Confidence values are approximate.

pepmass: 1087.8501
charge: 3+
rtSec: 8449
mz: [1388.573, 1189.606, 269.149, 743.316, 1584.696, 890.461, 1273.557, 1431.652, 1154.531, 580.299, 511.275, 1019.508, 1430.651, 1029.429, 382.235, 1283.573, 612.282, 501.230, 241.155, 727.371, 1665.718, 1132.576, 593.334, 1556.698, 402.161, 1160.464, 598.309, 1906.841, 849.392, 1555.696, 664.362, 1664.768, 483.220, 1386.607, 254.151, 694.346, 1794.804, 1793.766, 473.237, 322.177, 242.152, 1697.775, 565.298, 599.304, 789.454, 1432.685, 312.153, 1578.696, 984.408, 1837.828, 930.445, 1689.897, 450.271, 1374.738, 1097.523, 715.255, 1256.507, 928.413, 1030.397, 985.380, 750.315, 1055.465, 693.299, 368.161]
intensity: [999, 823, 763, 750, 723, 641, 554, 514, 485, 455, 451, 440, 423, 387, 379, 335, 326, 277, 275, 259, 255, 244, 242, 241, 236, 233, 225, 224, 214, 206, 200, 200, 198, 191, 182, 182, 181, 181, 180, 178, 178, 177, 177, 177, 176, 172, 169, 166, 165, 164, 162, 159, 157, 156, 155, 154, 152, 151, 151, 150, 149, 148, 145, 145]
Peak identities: y5 2+ = 312.153 | y6 = 694.346 | y8 = 890.461 | y9 = 1019.508 | y10 = 1132.576 | y11 = 1189.606 | b4 = 402.161 | b5 = 501.230 | b15 = 1555.696 | b5-H2O = 483.220 | a5 = 473.237 | b15 13C = 1556.698
Peptide: NTEGVPEEDEDGLVAWFALGIEPVAAEEFK (prob. 90%)
PTMs: none
Elemental formula: C147H217N33O51
Monoisotopic mass: 3260.5401 Da
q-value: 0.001
Precursor neutral mass: 3260.528 Da
Order taken from the database: N1-G4, P6-A15, W16-L19, P23-V24, A26-K30

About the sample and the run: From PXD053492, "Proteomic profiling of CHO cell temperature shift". Organism of origin: Cricetulus griseus. Experimental condition: strain: CHO-K1 (monoclonal antibody producing); material: cells; medium: SFM-II; treatment: 37 °C (no shift). Digestion of the proteins employed trypsin. Tandem mass spectra were obtained on Orbitrap Eclipse by means of HCD fragmentation.